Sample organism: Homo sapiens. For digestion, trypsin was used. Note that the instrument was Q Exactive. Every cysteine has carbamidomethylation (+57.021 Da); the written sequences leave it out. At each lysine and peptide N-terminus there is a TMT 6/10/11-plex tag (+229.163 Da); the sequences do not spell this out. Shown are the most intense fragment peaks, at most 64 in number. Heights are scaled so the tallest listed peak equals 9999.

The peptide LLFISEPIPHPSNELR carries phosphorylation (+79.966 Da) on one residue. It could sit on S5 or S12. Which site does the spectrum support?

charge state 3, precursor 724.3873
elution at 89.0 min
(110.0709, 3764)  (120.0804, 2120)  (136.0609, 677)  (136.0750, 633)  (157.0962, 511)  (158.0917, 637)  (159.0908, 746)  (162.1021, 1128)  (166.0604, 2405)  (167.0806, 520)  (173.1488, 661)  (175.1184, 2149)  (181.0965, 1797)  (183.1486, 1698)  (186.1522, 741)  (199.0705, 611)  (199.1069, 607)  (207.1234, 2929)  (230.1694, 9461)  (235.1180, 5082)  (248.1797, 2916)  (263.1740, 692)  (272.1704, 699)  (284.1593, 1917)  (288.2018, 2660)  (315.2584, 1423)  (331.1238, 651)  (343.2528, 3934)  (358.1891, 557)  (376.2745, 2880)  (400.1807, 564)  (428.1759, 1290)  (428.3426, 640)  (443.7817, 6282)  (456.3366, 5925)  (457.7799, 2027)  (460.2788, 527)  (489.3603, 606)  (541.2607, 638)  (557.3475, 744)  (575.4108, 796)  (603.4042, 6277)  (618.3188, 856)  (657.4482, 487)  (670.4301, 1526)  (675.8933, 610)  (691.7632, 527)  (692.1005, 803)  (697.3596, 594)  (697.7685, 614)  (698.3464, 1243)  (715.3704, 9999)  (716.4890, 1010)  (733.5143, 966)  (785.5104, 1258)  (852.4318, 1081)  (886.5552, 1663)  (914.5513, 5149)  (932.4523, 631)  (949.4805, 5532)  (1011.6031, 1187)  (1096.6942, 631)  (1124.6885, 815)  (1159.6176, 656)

Ion(s) y6+ at 715.3704, y7+ at 852.4318 and y8+ at 949.4805: match for S5, no match for S12. The modification is assigned to S5: LLFIS(+79.97)EPIPHPSNELR.

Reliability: confident, 99%
Marked peaks:
175.1184  y1+
288.2018  y2+
618.3188  y5+
715.3704  y6+
358.1891  y6++
852.4318  y7+
949.4805  y8+
1159.6176  y10+
343.2528  b1+
456.3366  b2+
603.4042  b3+
716.4890  b4+
158.0917  y1-NH3+
697.3596  y6-H2O+
698.3464  y6-NH3+
932.4523  y8-NH3+
785.5104  b5-H3PO4+
914.5513  b6-H3PO4+
1011.6031  b7-H3PO4+
1124.6885  b8-H3PO4+
315.2584  a1+
428.3426  a2+
575.4108  a3+
207.1234  int. PH-CO
235.1180  int. PH
331.1238  int. SNE
428.1759  int. PSNE
541.2607  int. PSNEL
110.0709  imm H
120.0804  imm F
230.1694  cleaved tag